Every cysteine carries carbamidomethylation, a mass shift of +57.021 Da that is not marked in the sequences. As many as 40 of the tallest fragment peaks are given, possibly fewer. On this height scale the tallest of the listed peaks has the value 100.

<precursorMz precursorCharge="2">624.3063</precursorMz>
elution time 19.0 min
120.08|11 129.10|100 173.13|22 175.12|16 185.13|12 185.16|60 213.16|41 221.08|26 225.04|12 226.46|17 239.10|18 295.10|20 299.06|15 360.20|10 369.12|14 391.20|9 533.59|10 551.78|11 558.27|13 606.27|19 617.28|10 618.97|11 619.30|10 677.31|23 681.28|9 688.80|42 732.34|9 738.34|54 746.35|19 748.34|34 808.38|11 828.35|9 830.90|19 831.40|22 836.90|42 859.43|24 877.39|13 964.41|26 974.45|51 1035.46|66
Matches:
1. LVASEAAMDNAR (0.99)
Precursor error: +0.4 ppm | Intensity explained: 32% | Precursor neutral mass: 1246.598 Da | Order taken from the database: L1-V2, M8-D9, N10-A11
Annotated peaks: y10 (1035.46) | a2 (185.16) | b2 (213.16) | y7 (748.34) | y9 (964.41) | y6 (677.31) | y5 (606.27) | y1 (175.12) | y8 (877.39) | y3 (360.20)

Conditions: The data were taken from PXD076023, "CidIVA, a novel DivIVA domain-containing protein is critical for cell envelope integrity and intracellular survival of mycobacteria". Sample conditions: organism: Mycobacterium smegmatis; material: cell lysate immunoprecipitate; treatment: anti-FLAG pull-down; time: 12 h growth. Enzyme: trypsin. The fragmentation method was HCD, and the measurements were made on orbitrap.